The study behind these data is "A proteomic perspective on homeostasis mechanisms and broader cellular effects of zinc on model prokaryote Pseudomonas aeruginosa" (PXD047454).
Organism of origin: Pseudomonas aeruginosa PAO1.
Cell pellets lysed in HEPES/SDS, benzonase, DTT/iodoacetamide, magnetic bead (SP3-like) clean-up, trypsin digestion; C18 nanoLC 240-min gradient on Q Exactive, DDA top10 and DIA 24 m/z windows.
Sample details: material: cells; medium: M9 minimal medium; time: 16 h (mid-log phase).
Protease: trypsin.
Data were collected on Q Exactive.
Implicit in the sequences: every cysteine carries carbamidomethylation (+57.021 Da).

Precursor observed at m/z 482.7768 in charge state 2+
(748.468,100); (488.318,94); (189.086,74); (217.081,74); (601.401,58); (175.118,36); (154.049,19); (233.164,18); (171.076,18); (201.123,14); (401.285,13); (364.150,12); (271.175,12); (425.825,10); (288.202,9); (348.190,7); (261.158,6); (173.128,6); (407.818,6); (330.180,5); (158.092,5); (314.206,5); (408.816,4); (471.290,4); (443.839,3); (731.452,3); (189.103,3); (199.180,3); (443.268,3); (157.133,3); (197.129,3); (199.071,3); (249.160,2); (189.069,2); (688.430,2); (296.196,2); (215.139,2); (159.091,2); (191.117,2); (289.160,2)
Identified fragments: y1 at 175.118 | y2 at 288.202 | y3 at 401.285 | y4 at 488.318 | y5 at 601.401 | y6 at 748.468 | b2 at 217.081 | b3 at 364.150 | y1-NH3 at 158.092 | y2-NH3 at 271.175 | y4-NH3 at 471.290 | b2-H2O at 199.071 | a2 at 189.086 | internal-LS-CO at 173.128 | internal-LS at 201.123 | internal-FL-CO at 233.164 | internal-FL at 261.158 | internal-LSL-H2O at 296.196 | internal-LSL at 314.206 | internal-FLS-H2O at 330.180 | internal-FLS at 348.190
Peptide: SEFLSLIR (confidence 0.99)
Elemental formula: C44H73N11O13 | Calculated monoisotopic mass: 963.5389 Da | Error: +0.1 ppm | Intensity explained: 86% | Bonds covered: 6 of 7 | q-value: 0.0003 | Organism: Pseudomonas aeruginosa | Measured neutral mass: 963.539 Da